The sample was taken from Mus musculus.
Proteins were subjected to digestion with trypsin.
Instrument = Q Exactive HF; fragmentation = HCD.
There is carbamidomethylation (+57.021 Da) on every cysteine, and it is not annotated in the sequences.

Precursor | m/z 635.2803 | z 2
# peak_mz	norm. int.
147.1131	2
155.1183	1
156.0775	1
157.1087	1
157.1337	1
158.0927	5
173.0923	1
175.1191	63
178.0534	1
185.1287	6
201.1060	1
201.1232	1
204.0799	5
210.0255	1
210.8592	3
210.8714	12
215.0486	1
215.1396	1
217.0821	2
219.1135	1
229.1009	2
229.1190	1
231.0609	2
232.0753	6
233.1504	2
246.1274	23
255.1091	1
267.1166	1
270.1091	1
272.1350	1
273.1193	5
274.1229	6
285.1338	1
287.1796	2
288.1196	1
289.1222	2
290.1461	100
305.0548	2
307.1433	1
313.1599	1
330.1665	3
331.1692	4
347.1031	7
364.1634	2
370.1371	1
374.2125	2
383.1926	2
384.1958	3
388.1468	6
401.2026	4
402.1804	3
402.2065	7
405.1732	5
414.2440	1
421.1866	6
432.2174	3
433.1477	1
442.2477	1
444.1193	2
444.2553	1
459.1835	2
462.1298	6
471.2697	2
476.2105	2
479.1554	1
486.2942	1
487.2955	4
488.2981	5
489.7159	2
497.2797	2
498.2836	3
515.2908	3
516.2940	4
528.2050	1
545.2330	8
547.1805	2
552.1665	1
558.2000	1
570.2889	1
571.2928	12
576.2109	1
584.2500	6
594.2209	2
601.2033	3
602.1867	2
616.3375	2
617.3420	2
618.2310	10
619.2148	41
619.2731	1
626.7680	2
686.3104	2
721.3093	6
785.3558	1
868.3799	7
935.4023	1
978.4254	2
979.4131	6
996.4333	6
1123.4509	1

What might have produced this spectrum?
CIQFHYGGCK
Certainty: 99%
Other contenders: none in contention

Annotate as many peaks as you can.
147.1131 y1; 246.1274 a2; 274.1229 b2; 307.1433 y2; 364.1634 y3; 402.1804 b3; 421.1866 y4; 584.2500 y5; 626.7680 precursor-NH3^2+; 686.3104 b5; 721.3093 y6; 868.3799 y7; 979.4131 y8-NH3; 996.4333 y8; 1123.4509 b9

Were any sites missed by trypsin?
No missed cleavages.

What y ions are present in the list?
y1, y2, y3, y4, y5, y6, y7 and y8.